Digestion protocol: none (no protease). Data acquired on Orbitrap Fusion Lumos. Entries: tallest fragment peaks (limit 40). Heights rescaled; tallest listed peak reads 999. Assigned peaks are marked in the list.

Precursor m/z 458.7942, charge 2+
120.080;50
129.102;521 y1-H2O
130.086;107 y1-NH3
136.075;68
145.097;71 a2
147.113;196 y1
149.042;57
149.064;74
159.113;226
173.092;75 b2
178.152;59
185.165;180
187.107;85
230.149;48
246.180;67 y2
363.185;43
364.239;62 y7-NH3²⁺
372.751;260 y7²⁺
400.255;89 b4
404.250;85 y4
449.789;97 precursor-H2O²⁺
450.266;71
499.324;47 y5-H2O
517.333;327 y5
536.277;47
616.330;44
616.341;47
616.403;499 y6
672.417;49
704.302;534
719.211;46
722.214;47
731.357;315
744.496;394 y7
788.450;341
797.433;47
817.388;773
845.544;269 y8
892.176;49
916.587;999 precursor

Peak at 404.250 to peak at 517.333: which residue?
That is a gap of 113.083, so it matches leucine or isoleucine (L/I) (residue mass 113.084).

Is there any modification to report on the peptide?
No modification to report.

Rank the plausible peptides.
ATKVLGTVK 99%